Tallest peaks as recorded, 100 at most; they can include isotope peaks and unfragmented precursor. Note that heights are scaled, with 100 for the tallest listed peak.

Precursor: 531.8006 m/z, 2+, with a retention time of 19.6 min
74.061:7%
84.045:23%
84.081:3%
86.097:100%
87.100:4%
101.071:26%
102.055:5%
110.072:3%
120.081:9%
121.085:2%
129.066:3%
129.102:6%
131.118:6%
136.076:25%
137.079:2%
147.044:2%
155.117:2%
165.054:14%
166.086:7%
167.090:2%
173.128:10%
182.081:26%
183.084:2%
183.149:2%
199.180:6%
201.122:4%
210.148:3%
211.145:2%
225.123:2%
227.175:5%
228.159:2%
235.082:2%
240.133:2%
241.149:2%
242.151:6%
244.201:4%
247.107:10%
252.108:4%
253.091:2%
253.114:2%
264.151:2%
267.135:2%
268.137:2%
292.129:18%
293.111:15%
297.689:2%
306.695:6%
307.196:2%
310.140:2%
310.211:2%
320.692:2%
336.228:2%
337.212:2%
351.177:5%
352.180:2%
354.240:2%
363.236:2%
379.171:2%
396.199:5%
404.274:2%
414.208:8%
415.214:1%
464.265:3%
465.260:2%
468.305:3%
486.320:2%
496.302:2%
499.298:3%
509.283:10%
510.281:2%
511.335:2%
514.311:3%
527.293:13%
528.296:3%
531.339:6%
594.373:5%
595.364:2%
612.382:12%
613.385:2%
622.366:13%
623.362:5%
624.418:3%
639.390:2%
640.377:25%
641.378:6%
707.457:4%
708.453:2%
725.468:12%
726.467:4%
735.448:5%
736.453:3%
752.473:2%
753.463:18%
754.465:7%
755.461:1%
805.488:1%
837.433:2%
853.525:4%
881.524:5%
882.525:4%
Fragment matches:
| m/z | ion |
|---|---|
| 182.081 | y1 +Y |
| 310.140 | y2 +Q |
| 805.488 | y6 |
| 414.208 | b3 +EQR |
| 527.293 | b4 +L |
| 264.151 | b4^2 |
| 640.377 | b5 +I |
| 320.692 | b5^2 |
| 753.463 | b6 +L |
| 881.524 | b7 +Q |
| 292.129 | y2-H2O |
| 293.111 | y2-NH3 |
| 396.199 | b3-H2O |
| 509.283 | b4-H2O |
| 622.366 | b5-H2O |
| 735.448 | b6-H2O |
| 102.055 | a1 |
| 499.298 | a4 |
| 612.382 | a5 |
| 725.468 | a6 |
| 853.525 | a7 |
| 199.180 | int LI-CO |
| 227.175 | int LI |
| 242.151 | int LQ |
| 511.335 | int QRLI |
| 84.045 | imm. E-H2O |
| 86.097 | imm. L/I |
| 101.071 | imm. Q |
| 136.076 | imm. Y |
| 87.100 | imm. L/I 13C |
| 137.079 | imm. Y 13C |
| 183.084 | y1 13C |
| 415.214 | b3 13C |
| 528.296 | b4 13C |
| 613.385 | a5 13C |
| 641.378 | b5 13C |
| 726.467 | a6 13C |
| 736.453 | b6-H2O 13C |
| 754.465 | b6 13C |
| 882.525 | b7 13C |
Likeliest peptide: EQRLILQY [99%]
PTMs: none | Monoisotopic mass: 1061.5869 Da | Precursor mass error: -0.3 ppm | Explained intensity: 69% | Bonds covered: 6 of 7 | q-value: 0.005 | Species: Homo sapiens | Neutral mass: 1061.587 Da

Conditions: In terms of species, the sample is from Homo sapiens. Recorded for this sample: material: kidney tumour tissue; clinical group: renal cell carcinoma; extract: HLA class I immunopeptides (W6/32 immunoprecipitation); fraction: 4. Measurement was carried out with no protease digestion. Acquired on Q Exactive HF.